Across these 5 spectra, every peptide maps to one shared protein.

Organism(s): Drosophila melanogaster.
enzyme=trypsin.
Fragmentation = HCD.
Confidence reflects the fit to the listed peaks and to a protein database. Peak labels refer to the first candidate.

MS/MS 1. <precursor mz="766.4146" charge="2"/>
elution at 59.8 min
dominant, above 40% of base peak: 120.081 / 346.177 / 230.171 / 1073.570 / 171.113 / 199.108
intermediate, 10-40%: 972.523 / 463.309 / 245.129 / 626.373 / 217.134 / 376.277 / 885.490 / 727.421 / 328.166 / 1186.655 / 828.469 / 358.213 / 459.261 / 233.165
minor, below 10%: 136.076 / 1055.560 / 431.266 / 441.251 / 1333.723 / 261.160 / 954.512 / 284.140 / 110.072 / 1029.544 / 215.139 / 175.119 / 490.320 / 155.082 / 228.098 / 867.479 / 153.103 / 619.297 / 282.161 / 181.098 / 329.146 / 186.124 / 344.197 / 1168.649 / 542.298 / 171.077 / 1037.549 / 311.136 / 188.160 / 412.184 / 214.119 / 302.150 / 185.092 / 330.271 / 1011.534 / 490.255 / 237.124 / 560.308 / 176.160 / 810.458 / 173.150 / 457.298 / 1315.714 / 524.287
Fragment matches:
  376.277 y_1
  463.309 y_2
  626.373 y_3
  727.421 y_4
  828.469 y_5
  885.490 y_6
  972.523 y_7
  1073.570 y_8
  1186.655 y_9
  1333.723 y_10
  199.108 b_2
  346.177 b_3
  459.261 b_4
  560.308 b_5
  810.458 y_5-H2O
  867.479 y_6-H2O
  954.512 y_7-H2O
  1055.560 y_8-H2O
  1168.649 y_9-H2O
  1315.714 y_10-H2O
  181.098 b_2-H2O
  328.166 b_3-H2O
  441.251 b_4-H2O
  542.298 b_5-H2O
  171.113 a_2
  431.266 a_4
  215.139 internal-LT
  217.134 internal-PF-CO
  233.165 internal-FL-CO
  245.129 internal-PF
  261.160 internal-FL
  358.213 internal-PFL
  120.081 immonium F
  136.076 immonium Y
  230.171 whole tag
Sequences that fit:
1. TPFLTSGTTYSK[+229.1629] | very strong, 99%

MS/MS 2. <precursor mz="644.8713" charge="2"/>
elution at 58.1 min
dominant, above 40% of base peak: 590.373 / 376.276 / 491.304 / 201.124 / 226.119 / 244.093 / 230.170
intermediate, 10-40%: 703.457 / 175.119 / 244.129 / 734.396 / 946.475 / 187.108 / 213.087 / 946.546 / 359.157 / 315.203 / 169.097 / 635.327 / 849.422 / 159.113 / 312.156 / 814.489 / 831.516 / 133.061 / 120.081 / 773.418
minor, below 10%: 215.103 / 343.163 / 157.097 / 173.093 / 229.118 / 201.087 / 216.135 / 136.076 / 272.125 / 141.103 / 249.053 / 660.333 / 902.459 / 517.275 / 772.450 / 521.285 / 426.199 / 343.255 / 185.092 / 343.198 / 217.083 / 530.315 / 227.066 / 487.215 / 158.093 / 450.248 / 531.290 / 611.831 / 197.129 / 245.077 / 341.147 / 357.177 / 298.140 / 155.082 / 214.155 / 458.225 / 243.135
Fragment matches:
  376.276 y_1
  491.304 y_2
  590.373 y_3
  703.457 y_4
  831.516 y_5
  946.546 y_6
  187.108 b_2
  244.129 b_3
  343.198 b_4
  458.225 b_5
  814.489 y_5-NH3
  169.097 b_2-H2O
  226.119 b_3-H2O
  159.113 a_2
  216.135 a_3
  315.203 a_4
  157.097 internal-GV
  215.103 internal-VD
  244.093 internal-DQ
  272.125 internal-GVD
  343.163 internal-VDQ
  357.177 internal-DQI
  359.157 internal-SGVD
  230.170 whole tag
Sequences that fit:
1. VSGVDQIVDK[+229.1629] | very strong, 99%

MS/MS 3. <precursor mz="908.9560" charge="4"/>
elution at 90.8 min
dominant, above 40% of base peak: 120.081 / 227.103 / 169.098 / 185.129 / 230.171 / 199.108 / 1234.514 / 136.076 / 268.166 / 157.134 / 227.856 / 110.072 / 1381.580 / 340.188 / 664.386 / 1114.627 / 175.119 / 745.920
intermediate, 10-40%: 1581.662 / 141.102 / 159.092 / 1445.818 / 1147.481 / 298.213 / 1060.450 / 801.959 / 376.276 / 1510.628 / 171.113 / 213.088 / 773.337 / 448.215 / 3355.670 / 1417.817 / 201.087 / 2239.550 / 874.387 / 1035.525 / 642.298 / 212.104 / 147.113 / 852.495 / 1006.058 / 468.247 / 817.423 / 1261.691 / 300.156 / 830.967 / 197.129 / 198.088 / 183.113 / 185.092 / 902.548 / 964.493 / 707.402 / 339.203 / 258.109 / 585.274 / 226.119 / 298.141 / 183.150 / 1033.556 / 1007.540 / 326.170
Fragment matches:
  175.119 y_1
  448.215 y_4
  585.274 y_5
  642.298 y_6
  773.337 y_7
  874.387 y_8
  1060.450 y_10
  1147.481 y_11
  1234.514 y_12
  1381.580 y_13
  1510.628 y_14
  1581.662 y_15
  185.129 b_2
  298.213 b_3
  902.548 b_8
  1114.627 b_10
  1261.691 b_11
  1445.818 b_13
  157.134 a_2
  1417.817 a_13
  268.166 internal-PAV
  298.141 internal-APE
  300.156 internal-VAE
  339.203 internal-PAVA
  340.188 internal-PEL
  468.247 internal-PAVAE
  110.072 immonium H
  120.081 immonium F
Sequences that fit:
1. LALLSTFRPDFLAPELPAVAEFSSGETMGHSADR | very strong, 99%

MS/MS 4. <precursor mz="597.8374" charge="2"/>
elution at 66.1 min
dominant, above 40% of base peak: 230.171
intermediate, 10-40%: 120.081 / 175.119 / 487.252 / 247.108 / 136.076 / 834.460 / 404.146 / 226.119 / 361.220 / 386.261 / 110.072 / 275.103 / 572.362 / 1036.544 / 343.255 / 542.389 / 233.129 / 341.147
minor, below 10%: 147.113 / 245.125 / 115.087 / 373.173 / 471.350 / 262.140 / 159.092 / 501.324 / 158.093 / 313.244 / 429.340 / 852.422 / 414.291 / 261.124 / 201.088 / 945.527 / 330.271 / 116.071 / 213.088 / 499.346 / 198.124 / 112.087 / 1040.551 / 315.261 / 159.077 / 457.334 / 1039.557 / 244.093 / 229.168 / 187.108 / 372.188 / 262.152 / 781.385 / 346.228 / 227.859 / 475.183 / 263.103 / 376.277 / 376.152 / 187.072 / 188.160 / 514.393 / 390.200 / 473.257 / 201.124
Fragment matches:
  175.119 y_1
  262.152 y_2
  361.220 y_3
  781.385 y_7
  852.422 y_8
  343.255 b_1
  414.291 b_2
  501.324 b_3
  572.362 b_4
  834.460 b_6
  158.093 y_1-NH3
  245.125 y_2-NH3
  315.261 a_1
  112.087 immonium R-NH3
  120.081 immonium F
  230.171 whole tag
Sequences that fit:
1. [+229.1629]-LASAFN[+0.9840]VSR | very strong, 99%

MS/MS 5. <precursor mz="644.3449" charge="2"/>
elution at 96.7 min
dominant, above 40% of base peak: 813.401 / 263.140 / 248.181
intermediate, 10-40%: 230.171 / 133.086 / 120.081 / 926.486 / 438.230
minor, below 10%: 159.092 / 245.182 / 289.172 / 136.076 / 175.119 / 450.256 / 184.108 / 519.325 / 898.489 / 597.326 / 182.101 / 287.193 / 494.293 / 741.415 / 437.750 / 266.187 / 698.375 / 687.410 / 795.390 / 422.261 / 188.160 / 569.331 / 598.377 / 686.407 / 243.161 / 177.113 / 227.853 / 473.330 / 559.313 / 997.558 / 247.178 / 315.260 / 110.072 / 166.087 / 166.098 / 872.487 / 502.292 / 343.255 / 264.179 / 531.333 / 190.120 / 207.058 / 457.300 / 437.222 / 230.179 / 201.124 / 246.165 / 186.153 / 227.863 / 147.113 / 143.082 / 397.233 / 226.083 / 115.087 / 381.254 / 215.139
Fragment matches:
  166.087 y_1
  263.140 y_2
  287.193 b_1
  450.256 b_2
  597.326 b_3
  698.375 b_4
  813.401 b_5
  926.486 b_6
  795.390 b_5-H2O
  422.261 a_2
  569.331 a_3
  898.489 a_6
  120.081 immonium F
  136.076 immonium Y
  230.171 whole tag
Sequences that fit:
1. [+229.1629]-GYFTDLVPF | very strong, 99%

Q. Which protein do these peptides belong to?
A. acetyl-CoA C-acyltransferase (Mtpbeta, O77466).

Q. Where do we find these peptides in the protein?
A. TPFLTSGTTYSK (52-63), LALLSTFRPDFLAPELPAVAEFSSGETMGHSADR (186-219), LASAFNVSR (220-228), GYFTDLVPF (249-257), VSGVDQIVDK (259-268).

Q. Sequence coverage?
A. The coverage comes to 74 of 469 residues, or 16%.